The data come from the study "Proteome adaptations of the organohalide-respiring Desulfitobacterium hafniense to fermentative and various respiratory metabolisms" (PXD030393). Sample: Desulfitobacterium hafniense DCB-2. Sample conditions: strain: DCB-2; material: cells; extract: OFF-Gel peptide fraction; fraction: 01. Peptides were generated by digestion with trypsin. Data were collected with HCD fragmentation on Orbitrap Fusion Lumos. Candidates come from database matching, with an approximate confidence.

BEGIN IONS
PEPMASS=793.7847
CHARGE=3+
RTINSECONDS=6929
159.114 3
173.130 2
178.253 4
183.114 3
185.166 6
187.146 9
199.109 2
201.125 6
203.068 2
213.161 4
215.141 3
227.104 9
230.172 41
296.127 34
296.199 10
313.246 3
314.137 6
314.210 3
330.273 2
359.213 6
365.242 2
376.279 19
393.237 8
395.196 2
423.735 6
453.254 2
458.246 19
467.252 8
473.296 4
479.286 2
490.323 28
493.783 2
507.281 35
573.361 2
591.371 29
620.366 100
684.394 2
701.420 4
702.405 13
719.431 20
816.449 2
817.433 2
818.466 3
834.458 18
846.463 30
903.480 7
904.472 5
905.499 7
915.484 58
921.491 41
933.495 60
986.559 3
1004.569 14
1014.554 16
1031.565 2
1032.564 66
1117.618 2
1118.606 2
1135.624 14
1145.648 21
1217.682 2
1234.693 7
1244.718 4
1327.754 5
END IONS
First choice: (tmt)-YNLPESVIVTLSDQTNK(tmt)
How sure: near certain
Mods: a TMT 6/10/11-plex tag on the N-terminus and a TMT 6/10/11-plex tag on K17
Calculated monoisotopic mass: 2378.3099 Da
Mass error: +9.4 ppm
Intensity explained: 92%
Bond coverage: 14 of 16
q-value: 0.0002
Protein match: Ig domain protein (Dhaf_4481, B8FWI4)
Neutral mass: 2378.332 Da
Stretches of unproven order: P4-E5, T10-L11
Annotated peaks: internal-VT-28 at 173.130; internal-VT-18 at 183.114; internal-VI-28 at 185.166; internal-TL-28 at 187.146; internal-PE-28 at 199.109; internal-VT at 201.125; internal-SD at 203.068; internal-VI at 213.161; internal-TL at 215.141; internal-PE at 227.104; tag ion at 230.172; internal-PES-18 at 296.127; internal-IVT-18 at 296.199; internal-PES at 314.137; internal-IVT at 314.210; a1 at 365.242; y1 at 376.279; b1 at 393.237; y2-17 at 473.296; a2 at 479.286; y2 at 490.323; b2 at 507.281; y3-18 at 573.361; y3 at 591.371; b3 at 620.366; y4-18 at 701.420; y4-17 at 702.405; y4 at 719.431; y5-18 at 816.449; y5-17 at 817.433; a5 at 818.466; y5 at 834.458; b5 at 846.463; y6-18 at 903.480; y6-17 at 904.472; a6 at 905.499; b6-18 at 915.484; y6 at 921.491; b6 at 933.495; a7 at 1004.569; b7-18 at 1014.554; b7 at 1032.564; y8-18 at 1117.618; y8-17 at 1118.606; y8 at 1135.624; b8 at 1145.648; y9 at 1234.693; b9 at 1244.718; b10-18 at 1327.754